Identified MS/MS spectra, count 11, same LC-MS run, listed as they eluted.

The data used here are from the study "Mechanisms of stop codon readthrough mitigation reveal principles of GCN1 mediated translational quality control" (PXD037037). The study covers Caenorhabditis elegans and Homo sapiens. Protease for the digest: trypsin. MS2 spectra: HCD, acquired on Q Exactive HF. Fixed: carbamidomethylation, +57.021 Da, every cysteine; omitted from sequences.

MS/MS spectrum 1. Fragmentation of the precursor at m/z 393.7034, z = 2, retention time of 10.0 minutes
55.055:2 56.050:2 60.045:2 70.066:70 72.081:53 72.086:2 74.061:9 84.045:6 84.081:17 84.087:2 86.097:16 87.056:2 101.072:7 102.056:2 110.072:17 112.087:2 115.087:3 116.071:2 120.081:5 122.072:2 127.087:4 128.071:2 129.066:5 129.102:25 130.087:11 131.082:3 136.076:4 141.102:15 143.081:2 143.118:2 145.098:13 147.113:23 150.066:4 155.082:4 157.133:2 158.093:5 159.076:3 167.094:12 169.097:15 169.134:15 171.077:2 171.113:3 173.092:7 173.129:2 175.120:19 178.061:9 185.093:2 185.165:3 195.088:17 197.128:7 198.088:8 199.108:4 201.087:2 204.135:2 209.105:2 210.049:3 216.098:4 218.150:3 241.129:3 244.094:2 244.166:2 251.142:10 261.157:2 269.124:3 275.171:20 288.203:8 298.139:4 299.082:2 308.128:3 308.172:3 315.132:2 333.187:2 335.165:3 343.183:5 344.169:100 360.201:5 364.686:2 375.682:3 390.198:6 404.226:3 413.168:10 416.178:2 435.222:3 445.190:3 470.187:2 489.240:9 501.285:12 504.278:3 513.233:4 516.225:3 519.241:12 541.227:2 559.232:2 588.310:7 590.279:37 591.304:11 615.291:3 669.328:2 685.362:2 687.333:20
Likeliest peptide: VPAEDGAK
Est. probability: 0.99
Other candidates: none in contention
Assigned peaks: 70.066: Imm-P; 72.081: Imm-V; 84.045: Imm-E-H2O; 84.081: Imm-K-NH3; 101.072: internal GA-CO; 102.056: Imm-E; 129.066: internal GA; 129.102: y1-H2O; 130.087: y1-NH3; 141.102: internal PA-CO; 147.113: y1; 169.097: internal PA; 169.134: a2; 173.092: internal AE-CO; 197.128: b2; 201.087: internal AE; 218.150: y2; 244.094: internal DGA; 275.171: y3; 298.139: internal PAE; 335.165: y7-H2O(2+); 344.169: y7(2+); 390.198: y4; 413.168: internal PAED; 470.187: internal PAEDG; 519.241: y5; 541.227: internal PAEDGA; 590.279: y6; 687.333: y7

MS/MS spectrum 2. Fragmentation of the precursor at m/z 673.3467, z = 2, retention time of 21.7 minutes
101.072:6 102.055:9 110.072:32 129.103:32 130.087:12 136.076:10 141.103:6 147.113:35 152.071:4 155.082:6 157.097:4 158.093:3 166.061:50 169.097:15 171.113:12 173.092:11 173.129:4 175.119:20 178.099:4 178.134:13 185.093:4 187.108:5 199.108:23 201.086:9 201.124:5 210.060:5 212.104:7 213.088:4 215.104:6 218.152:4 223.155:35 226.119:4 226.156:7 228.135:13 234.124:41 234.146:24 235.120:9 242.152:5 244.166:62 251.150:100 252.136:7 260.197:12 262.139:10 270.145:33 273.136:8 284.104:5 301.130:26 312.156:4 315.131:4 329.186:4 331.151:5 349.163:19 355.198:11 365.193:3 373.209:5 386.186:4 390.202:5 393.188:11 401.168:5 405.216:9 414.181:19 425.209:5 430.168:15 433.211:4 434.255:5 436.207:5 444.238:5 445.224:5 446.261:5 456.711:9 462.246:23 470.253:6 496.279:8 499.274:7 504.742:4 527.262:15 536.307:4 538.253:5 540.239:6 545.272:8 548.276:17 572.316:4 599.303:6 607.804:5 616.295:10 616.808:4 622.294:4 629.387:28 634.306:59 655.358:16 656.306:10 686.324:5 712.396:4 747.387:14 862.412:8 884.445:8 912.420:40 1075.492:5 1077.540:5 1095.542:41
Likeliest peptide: LHPNHLPTSDSK
Est. probability: 0.99
Other candidates: none in contention
Assigned peaks: 110.072: Imm-H; 129.103: y1-H2O; 130.087: y1-NH3; 147.113: y1; 223.155: a2; 234.146: y2; 251.150: b2; 349.163: internal HPN; 365.193: y7-H2O(2+); 401.168: internal PTSD; 434.255: a4; 436.207: y4; 444.238: b4-H2O; 445.224: b4-NH3; 462.246: b4; 499.274: b9(2+); 548.276: y10(2+); 599.303: b5; 607.804: y11-H2O(2+); 616.295: y6-H2O; 616.808: y11(2+); 634.306: y6; 712.396: b6; 747.387: y7; 884.445: y8; 1077.540: y10-H2O; 1095.542: y10

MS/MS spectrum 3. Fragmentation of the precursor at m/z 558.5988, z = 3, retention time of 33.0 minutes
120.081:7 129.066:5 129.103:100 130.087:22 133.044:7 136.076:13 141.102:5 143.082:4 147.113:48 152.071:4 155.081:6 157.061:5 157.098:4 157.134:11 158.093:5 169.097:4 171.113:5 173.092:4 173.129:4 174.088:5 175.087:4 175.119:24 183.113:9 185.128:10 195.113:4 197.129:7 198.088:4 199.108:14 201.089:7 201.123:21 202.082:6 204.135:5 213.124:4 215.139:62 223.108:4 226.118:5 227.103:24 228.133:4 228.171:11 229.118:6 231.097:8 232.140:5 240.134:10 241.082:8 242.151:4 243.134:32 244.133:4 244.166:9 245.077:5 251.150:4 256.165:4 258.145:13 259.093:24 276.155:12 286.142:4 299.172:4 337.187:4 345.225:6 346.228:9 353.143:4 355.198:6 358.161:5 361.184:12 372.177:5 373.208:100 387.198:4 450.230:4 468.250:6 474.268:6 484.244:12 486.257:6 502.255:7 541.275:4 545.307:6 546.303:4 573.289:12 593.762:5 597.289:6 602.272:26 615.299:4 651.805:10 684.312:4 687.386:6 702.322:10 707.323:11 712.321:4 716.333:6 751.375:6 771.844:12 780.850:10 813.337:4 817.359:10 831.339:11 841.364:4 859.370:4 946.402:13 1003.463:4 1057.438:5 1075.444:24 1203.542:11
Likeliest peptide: IEEVKEEDEAEPEK
Est. probability: 0.99
Other candidates: none in contention
Assigned peaks: 129.103: y1-H2O; 130.087: y1-NH3; 147.113: y1; 173.092: internal EA-CO; 199.108: internal EP-CO; 201.089: internal EA; 201.123: internal EV-CO; 215.139: a2; 227.103: internal EP; 228.171: internal VK; 229.118: internal EV; 231.097: internal EE-CO; 241.082: internal EE-H2O; 243.134: b2; 245.077: internal ED; 258.145: y2-H2O; 259.093: internal EE; 276.155: y2; 355.198: y3-H2O; 358.161: internal EEV; 372.177: b3; 373.208: y3; 484.244: y4-H2O; 486.257: internal EEVK; 502.255: y4; 573.289: y5; 593.762: y10-NH3(2+); 602.272: y10(2+); 651.805: y11(2+); 707.323: y12-H2O(2+); 716.333: y12(2+); 771.844: y13-H2O(2+); 780.850: y13(2+); 817.359: y7; 946.402: y8; 1057.438: y9-H2O; 1075.444: y9; 1203.542: y10

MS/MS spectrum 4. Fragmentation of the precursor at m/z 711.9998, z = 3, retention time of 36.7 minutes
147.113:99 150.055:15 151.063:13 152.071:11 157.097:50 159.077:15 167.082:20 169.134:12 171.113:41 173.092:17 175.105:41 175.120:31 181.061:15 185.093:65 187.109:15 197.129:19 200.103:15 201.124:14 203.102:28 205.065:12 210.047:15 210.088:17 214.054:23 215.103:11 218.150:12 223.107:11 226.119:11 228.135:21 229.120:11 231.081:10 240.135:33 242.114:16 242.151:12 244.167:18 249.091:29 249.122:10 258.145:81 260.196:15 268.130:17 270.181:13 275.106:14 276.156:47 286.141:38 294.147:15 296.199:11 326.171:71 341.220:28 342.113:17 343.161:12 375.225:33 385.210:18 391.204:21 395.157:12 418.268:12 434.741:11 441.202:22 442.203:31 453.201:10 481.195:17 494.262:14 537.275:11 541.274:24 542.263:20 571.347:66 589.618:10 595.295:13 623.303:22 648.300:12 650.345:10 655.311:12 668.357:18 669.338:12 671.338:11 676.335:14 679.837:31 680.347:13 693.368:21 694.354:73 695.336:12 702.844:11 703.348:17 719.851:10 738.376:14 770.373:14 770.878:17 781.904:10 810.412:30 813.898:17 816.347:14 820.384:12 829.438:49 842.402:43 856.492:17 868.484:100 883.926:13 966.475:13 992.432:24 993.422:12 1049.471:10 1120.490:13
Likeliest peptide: TTTM[+15.9949]GSTTANM[+15.9949]HPAEPVVEK
Est. probability: 0.99
Other candidates: none in contention
Assigned peaks: 147.113: y1; 175.105: a2; 185.093: b2-H2O; 203.102: b2; 258.145: y2-H2O; 276.156: y2; 286.141: b3-H2O; 296.199: internal PVV; 326.171: internal EPV; 375.225: y3; 434.741: y8(2+); 494.262: y9-H2O(2+); 571.347: y5; 669.338: y12(2+); 719.851: y13(2+); 738.376: y14-CH4SO(2+); 770.373: y14(2+); 770.878: y14(2+) M+1; 810.412: y16-CH4SO(2+); 813.898: y15(2+); 842.402: y16(2+); 868.484: y8

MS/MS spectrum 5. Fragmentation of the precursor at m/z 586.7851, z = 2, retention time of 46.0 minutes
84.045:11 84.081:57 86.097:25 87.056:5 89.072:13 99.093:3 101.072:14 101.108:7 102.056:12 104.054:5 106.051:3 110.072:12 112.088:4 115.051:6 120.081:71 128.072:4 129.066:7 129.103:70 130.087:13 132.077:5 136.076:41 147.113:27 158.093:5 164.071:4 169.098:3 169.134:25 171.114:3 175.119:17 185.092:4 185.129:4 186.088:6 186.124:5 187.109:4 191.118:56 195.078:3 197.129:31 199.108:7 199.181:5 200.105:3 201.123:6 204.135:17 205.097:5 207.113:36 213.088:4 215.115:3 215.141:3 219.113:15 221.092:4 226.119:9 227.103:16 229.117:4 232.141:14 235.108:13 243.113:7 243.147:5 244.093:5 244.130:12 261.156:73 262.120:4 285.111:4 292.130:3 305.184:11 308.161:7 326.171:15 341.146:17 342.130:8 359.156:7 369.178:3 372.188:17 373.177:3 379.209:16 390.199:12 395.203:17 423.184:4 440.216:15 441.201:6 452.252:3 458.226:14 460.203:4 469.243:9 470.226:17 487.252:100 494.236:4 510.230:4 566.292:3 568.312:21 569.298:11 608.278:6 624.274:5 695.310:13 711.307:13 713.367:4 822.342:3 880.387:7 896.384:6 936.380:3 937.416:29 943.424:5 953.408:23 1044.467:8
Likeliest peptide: KTDDFNFTGK
Est. probability: 0.90
Other candidates: none in contention
Assigned peaks: 84.081: Imm-K-NH3; 87.056: Imm-N; 101.108: a1; 120.081: Imm-F; 129.103: y1-H2O; 130.087: y1-NH3; 147.113: y1; 186.124: y2-H2O; 187.109: y2-NH3; 204.135: y2; 305.184: y3; 452.252: y4; 460.203: b4; 566.292: y5; 713.367: y6; 943.424: y8; 1044.467: y9

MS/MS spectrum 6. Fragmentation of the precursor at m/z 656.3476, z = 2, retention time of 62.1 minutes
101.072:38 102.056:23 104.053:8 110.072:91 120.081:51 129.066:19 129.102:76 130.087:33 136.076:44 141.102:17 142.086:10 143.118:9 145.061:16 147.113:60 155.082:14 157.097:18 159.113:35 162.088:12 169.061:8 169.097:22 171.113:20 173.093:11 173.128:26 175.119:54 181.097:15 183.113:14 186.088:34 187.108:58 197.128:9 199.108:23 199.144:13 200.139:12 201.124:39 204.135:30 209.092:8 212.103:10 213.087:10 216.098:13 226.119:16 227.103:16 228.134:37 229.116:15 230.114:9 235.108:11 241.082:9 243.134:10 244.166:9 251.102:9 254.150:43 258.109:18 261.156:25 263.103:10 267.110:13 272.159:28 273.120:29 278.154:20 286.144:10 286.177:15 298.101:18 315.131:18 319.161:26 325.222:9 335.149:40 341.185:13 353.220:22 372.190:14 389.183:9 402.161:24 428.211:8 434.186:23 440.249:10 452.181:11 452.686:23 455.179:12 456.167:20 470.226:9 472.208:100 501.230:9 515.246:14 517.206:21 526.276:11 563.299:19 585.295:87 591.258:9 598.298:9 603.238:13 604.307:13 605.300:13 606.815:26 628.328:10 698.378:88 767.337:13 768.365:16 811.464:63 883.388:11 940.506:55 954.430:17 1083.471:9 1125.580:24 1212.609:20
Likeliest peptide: VSGQELLIHCR
Est. probability: 0.99
Other candidates: none in contention
Assigned peaks: 101.072: Imm-Q; 102.056: Imm-E; 110.072: Imm-H; 159.113: a2; 169.097: b2-H2O; 175.119: y1; 187.108: b2; 226.119: b3-H2O; 273.120: internal SGQ; 315.131: internal GQE; 335.149: y2; 341.185: y5-NH3(2+); 372.190: b4; 402.161: internal SGQE; 455.179: y3-NH3; 472.208: y3; 501.230: b5; 526.276: y8-NH3(2+); 563.299: y9(2+); 585.295: y4; 598.298: y10-NH3(2+); 606.815: y10(2+); 698.378: y5; 811.464: y6; 940.506: y7; 1125.580: y9; 1212.609: y10

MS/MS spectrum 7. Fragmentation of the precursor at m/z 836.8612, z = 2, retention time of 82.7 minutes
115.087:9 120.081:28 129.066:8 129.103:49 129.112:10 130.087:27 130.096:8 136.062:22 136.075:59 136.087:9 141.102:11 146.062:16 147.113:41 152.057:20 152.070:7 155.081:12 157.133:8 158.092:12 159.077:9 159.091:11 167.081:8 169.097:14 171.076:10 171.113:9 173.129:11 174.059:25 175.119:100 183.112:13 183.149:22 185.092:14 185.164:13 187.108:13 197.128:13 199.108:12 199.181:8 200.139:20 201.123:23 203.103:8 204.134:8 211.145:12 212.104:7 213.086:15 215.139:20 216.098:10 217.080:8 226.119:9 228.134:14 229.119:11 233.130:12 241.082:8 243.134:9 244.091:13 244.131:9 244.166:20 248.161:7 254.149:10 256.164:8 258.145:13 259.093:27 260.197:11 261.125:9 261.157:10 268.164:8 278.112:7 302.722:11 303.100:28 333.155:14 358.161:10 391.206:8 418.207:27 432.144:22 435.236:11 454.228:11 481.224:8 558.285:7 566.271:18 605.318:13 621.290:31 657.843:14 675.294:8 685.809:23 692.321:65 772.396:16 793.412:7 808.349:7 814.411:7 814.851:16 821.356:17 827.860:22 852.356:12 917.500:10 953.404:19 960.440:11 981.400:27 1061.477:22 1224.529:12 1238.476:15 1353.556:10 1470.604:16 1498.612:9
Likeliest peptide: [+42.0106]-MEEYTREPCPYR
Est. probability: 0.99
Other candidates: none in contention
Assigned peaks: 129.112: Imm-R; 136.075: Imm-Y; 146.062: a1; 158.092: y1-NH3; 174.059: b1; 175.119: y1; 303.100: b2; 418.207: y3-NH3; 432.144: b3; 435.236: y3; 621.290: y9(2+); 675.294: y5-NH3; 685.809: y10(2+); 692.321: y5; 821.356: y6; 827.860: precursor-H2O(2+); 852.356: b6; 953.404: a7; 960.440: y7-NH3; 981.400: b7; 1061.477: y8-NH3; 1238.476: b9; 1470.604: a11; 1498.612: b11

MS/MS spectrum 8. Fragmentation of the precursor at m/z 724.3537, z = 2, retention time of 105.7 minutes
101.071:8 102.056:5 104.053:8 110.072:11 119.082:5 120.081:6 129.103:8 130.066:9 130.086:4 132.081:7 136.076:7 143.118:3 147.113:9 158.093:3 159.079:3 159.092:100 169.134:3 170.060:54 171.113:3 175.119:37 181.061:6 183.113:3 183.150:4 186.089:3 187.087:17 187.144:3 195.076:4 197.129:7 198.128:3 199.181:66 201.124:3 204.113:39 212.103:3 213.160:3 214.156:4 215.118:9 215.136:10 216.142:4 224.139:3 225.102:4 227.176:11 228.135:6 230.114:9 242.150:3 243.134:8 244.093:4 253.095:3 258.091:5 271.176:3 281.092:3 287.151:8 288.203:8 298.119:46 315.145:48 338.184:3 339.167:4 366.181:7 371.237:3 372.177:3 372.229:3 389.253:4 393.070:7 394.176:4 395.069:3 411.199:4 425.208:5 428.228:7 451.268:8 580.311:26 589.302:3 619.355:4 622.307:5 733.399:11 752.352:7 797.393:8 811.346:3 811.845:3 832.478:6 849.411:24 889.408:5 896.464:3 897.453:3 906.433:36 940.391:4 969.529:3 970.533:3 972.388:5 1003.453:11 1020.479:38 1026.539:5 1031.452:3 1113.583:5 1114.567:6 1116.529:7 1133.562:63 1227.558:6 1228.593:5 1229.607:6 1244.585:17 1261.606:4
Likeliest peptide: WQLNGPGDEYIR
Est. probability: 0.99
Other candidates: none in contention
Assigned peaks: 101.071: Imm-Q; 102.056: Imm-E; 136.076: Imm-Y; 158.093: y1-NH3; 159.092: Imm-W; 175.119: y1; 212.103: internal GPG; 214.156: internal QL-CO; 228.135: internal LN; 242.150: internal QL; 271.176: y2-NH3; 287.151: a2; 288.203: y2; 298.119: b2-NH3; 315.145: b2; 411.199: b3-NH3; 425.208: y7(2+); 428.228: b3; 451.268: y3; 580.311: y4; 622.307: y11-H2O(2+); 752.352: y6; 849.411: y7; 889.408: y8-NH3; 906.433: y8; 1003.453: y9-NH3; 1020.479: y9; 1116.529: y10-NH3; 1133.562: y10; 1244.585: y11-NH3

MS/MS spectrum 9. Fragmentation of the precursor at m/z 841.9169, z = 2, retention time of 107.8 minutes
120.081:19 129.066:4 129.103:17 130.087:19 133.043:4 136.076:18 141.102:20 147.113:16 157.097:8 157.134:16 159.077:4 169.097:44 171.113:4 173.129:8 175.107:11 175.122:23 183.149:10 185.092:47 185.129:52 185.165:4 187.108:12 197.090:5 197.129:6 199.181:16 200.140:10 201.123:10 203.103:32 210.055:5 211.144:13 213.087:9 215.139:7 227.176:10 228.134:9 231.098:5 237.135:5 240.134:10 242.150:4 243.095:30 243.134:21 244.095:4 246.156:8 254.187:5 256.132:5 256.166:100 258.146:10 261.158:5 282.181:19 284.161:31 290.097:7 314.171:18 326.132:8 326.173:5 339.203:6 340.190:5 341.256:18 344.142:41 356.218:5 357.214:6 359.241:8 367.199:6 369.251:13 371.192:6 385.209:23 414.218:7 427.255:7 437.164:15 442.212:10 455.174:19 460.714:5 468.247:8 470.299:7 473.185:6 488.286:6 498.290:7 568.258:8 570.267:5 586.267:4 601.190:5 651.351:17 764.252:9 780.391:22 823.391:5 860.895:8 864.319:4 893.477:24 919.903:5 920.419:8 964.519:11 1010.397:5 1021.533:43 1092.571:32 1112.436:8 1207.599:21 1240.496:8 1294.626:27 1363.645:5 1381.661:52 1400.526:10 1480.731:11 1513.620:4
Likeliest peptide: TTVSSDAGAIEYELAR
Est. probability: 0.99
Other candidates: none in contention
Assigned peaks: 136.076: Imm-Y; 175.107: a2; 175.122: y1; 185.092: b2-H2O; 203.103: b2; 242.150: internal GAI; 244.095: internal DAG; 246.156: y2; 284.161: b3-H2O; 290.097: internal SSD; 314.171: internal AIE; 359.241: y3; 371.192: b4-H2O; 488.286: y4; 651.351: y5; 780.391: y6; 893.477: y7; 964.519: y8; 1021.533: y9; 1092.571: y10; 1207.599: y11; 1294.626: y12; 1363.645: y13-H2O; 1381.661: y13; 1480.731: y14

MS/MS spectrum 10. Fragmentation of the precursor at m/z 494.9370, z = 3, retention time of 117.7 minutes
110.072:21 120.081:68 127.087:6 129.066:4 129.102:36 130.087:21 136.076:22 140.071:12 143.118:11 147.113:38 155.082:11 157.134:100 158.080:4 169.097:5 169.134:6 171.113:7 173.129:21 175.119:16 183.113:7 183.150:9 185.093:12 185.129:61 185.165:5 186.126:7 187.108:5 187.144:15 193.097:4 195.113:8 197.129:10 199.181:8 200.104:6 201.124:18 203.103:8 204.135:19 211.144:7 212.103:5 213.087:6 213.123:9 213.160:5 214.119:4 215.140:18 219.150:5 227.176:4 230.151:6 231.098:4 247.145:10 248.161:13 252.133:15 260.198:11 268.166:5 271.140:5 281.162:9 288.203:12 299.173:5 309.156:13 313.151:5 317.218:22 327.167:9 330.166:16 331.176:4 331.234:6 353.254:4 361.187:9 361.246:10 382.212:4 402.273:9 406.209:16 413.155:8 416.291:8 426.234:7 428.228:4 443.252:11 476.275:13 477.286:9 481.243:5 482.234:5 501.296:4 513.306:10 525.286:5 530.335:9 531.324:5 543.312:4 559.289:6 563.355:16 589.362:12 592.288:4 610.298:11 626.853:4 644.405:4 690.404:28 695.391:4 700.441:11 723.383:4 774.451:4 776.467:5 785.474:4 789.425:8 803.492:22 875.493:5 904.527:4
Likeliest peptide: ETPPGPGFGLQAALK
Est. probability: 0.99
Other candidates: none in contention
Assigned peaks: 120.081: Imm-F; 129.102: y1-H2O; 130.087: y1-NH3; 147.113: y1; 203.103: a2; 213.087: b2-H2O; 231.098: b2; 260.198: y2; 331.234: y3; 402.273: y4; 482.234: b5; 501.296: y10(2+); 513.306: y5-NH3; 530.335: y5; 626.853: y13(2+); 700.441: y7; 904.527: y9

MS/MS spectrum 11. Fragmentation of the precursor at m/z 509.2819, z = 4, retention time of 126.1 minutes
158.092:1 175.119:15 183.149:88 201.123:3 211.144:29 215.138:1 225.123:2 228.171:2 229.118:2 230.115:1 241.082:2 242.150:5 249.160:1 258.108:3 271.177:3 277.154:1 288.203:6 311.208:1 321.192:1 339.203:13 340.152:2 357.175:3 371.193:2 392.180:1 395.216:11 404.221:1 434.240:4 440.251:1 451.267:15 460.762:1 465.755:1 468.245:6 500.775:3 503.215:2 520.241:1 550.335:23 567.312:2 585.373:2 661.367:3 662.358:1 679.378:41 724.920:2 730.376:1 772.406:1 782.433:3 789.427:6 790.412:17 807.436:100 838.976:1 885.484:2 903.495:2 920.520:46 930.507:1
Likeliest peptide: VEEIDTQIRDHLSLLPR
Est. probability: 0.90
Other candidates: none in contention
Assigned peaks: 158.092: y1-NH3; 175.119: y1; 201.123: a2; 229.118: b2; 340.152: b3-H2O; 585.373: y5; 724.920: y12(2+); 782.433: y13(2+); 838.976: y14(2+); 903.495: y15(2+)